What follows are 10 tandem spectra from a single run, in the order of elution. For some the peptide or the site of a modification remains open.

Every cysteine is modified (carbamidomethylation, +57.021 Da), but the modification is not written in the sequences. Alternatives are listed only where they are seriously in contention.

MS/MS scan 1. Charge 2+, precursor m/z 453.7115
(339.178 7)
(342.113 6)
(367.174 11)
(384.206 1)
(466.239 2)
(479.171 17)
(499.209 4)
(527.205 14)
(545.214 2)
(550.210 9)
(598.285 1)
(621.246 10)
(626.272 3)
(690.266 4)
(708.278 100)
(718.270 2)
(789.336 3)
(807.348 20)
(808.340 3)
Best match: unknown

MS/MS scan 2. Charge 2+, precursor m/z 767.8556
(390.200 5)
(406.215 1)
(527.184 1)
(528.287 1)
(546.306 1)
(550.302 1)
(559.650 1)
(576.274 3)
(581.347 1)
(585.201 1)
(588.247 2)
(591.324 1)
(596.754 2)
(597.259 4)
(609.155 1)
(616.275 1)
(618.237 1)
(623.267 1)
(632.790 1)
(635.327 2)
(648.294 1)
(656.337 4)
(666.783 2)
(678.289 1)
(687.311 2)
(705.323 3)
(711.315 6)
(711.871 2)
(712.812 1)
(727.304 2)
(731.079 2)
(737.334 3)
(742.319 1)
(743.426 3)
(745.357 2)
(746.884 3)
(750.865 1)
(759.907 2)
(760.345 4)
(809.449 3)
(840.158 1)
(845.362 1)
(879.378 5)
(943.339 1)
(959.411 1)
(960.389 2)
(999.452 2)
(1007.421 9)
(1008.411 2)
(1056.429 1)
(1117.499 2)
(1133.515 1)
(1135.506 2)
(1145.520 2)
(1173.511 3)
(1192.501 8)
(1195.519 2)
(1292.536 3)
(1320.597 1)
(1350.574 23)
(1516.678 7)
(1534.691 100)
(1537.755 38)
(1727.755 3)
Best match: unassigned

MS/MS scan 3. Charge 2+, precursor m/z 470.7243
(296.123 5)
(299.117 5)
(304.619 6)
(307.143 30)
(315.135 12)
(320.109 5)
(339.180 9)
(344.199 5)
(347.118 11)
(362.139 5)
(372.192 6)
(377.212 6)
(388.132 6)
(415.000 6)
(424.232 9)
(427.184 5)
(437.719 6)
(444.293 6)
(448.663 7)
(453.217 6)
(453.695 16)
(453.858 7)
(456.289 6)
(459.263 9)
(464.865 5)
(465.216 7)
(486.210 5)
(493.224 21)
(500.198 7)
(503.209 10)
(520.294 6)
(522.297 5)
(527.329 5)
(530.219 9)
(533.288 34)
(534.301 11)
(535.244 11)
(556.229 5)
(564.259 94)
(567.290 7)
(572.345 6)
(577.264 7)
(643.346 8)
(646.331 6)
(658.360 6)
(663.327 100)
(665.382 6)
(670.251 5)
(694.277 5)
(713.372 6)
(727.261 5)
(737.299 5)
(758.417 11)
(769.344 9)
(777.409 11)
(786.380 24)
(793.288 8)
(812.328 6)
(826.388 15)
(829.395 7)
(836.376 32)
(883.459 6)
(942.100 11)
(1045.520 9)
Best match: NYVAWCK
Probability: 90%
Alternatives: nothing close
Mods: only the fixed ones
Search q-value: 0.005
Annotation:
mz,ion
307.14,y2+ +CK
493.22,y3+ +W
564.26,y4+ +A
663.33,y5+ +V
826.39,y6+ +Y

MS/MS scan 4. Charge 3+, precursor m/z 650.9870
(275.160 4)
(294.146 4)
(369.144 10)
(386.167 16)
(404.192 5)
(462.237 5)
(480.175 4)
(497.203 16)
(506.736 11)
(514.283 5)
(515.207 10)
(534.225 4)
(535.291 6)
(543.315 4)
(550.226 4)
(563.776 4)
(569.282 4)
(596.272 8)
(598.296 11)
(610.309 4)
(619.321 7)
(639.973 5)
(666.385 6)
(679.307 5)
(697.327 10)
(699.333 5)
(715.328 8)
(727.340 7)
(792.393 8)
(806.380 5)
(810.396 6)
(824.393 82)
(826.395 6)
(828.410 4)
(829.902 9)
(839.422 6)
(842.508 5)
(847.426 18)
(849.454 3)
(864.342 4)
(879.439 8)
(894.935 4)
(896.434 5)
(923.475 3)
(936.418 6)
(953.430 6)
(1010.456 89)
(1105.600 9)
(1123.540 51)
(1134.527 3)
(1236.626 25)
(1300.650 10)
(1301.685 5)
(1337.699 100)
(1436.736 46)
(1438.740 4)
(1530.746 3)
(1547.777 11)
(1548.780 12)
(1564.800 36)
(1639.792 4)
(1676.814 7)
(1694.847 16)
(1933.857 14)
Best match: unknown

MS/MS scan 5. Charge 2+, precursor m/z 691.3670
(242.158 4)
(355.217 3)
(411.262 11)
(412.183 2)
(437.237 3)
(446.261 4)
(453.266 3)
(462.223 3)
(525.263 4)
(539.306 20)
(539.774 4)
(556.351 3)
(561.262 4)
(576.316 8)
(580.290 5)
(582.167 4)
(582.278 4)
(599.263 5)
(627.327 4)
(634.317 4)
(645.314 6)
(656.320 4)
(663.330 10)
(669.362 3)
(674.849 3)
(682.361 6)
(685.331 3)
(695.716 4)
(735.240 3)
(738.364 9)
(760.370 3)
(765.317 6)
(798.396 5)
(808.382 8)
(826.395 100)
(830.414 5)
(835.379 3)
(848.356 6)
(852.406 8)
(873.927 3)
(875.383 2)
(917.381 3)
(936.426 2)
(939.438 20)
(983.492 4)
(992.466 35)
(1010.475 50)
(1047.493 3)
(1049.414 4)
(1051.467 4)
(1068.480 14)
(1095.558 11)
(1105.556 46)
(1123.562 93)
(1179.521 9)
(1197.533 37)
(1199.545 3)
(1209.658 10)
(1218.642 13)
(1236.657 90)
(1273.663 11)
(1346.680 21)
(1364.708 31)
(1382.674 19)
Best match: not identified
Seems to contain ions of: ALEESNYELEGK, charge 2, m/z 691.33; its peaks: y4+ 446.26, y6+ 738.36, y7+ 852.41, y8+ 939.44, y9+ 1068.48, y10+ 1197.53

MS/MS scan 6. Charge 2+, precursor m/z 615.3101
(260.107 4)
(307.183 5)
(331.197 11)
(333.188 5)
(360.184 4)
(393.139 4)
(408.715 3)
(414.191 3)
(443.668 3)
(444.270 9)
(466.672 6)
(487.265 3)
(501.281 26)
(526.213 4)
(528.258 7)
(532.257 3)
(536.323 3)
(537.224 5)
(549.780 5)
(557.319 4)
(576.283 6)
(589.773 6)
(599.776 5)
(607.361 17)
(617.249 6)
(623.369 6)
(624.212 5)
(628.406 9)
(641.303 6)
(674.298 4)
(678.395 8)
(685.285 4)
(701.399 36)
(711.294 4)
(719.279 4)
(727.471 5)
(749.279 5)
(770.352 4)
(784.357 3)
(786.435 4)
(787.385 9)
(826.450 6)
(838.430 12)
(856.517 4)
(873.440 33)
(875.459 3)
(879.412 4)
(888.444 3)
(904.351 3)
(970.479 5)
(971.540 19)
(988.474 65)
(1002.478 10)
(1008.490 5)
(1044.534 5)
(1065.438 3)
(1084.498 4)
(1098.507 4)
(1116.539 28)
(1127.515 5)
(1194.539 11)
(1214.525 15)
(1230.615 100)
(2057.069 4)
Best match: IQDGDSLPAWK
Probability: 98%
Alternatives: nothing close
Mods: none
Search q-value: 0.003
Annotation:
mz,ion
333.19,y2+ +WK
501.28,y4+ +PA
701.40,y6+ +SL
408.72,y7++ +D
873.44,y8+ +G
988.47,y9+ +D
1116.54,y10+ +Q
414.19,b4+
970.48,y9-H2O+
1098.51,y10-H2O+
879.41,b9-H2O+

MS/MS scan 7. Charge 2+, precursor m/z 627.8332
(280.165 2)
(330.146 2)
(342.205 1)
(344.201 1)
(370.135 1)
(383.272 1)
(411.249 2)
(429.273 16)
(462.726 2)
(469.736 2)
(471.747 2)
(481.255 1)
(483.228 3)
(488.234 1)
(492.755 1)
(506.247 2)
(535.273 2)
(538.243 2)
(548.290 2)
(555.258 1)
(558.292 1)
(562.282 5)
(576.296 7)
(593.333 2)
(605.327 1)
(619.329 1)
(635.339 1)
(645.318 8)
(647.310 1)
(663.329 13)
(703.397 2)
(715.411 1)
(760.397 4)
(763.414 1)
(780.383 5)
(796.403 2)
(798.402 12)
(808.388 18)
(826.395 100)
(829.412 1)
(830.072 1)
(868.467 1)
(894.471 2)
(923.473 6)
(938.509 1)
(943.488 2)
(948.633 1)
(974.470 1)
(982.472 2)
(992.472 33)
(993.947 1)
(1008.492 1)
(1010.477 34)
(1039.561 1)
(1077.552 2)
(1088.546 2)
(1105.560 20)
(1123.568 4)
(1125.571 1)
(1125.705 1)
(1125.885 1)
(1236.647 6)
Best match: unidentified

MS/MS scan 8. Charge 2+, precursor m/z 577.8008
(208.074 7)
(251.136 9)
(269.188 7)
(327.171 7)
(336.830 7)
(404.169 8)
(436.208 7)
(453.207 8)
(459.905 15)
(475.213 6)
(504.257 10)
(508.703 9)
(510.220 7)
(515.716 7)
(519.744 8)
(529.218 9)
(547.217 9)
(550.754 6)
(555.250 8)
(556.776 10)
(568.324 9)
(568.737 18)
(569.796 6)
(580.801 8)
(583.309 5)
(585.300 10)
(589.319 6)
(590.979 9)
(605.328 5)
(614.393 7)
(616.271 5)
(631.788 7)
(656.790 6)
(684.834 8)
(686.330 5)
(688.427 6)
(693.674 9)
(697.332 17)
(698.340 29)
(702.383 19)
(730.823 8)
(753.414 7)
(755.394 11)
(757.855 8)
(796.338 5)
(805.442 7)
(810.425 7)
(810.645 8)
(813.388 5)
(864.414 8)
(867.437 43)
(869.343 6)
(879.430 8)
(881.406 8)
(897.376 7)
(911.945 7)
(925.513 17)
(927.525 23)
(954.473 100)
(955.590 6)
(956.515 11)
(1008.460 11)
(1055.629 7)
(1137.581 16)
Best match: TVSGLMLYDR
Probability: 85%
Alternatives: nothing close
Mods: none
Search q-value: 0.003
Annotation:
mz,ion
453.21,y3+ +YDR
697.33,y5+ +ML
810.43,y6+ +L
867.44,y7+ +G
954.47,y8+ +S
702.38,b7+

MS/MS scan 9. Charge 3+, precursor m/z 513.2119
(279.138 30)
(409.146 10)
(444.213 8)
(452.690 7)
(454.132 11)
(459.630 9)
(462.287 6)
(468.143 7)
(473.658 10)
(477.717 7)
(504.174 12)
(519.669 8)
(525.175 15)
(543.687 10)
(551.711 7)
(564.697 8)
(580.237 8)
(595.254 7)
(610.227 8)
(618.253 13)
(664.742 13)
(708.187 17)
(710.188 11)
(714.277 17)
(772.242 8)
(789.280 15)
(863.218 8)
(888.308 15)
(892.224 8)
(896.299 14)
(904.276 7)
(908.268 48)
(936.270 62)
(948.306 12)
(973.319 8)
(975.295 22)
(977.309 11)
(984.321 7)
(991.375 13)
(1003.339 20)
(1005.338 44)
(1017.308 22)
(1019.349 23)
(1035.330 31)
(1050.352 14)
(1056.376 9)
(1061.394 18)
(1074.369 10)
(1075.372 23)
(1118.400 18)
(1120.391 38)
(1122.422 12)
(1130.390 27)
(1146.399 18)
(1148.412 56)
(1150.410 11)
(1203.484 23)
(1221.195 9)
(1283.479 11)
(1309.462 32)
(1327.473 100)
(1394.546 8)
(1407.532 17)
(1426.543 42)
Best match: no peptide assigned

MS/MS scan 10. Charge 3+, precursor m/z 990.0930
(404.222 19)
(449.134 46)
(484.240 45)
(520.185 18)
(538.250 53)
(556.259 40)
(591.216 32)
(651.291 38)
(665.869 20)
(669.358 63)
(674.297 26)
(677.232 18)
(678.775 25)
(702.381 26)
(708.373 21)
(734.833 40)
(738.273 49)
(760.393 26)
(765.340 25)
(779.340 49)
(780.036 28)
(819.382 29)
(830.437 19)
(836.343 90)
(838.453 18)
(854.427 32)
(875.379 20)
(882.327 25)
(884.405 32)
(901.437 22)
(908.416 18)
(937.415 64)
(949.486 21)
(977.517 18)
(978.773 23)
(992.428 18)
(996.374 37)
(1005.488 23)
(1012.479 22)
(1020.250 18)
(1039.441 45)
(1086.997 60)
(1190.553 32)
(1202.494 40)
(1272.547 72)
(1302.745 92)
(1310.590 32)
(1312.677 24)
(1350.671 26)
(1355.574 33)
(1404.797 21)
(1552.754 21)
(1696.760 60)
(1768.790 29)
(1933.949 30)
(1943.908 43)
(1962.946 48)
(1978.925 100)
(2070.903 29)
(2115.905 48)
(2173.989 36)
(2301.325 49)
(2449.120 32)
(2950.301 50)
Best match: DDM(ox)AAAFGSNPYVIVEAYTTGQSCAADK
Probability: 90%
Alternatives: nothing close
Mods: oxidation on M3
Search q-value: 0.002
Annotation:
mz,ion
404.22,y4+
779.34,y7+ +QSC
836.34,y8+ +G
937.42,y9+ +T
1272.55,y12+ +AYT
2173.99,y20+
2449.12,y23+ +AFG
449.13,b4+
591.22,b6+ +AA
738.27,b7+ +F
882.33,b9+ +GS
996.37,b10+ +N
1355.57,b13+ +PYV
1696.76,b16+ +IVE
2115.91,b20-NH3+

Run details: organism=Phytophthora nicotianae. Recorded for this sample: material: zoospore cell body membrane fraction; time: zoospore stage; medium: V8 liquid medium, then 2% water agar for 7 days, zoospores released in water; extract: membrane-enriched (Mem-PER), SDS-PAGE gel band in-gel tryptic digest. Cleaved with trypsin. MS instrument: timsTOF Pro.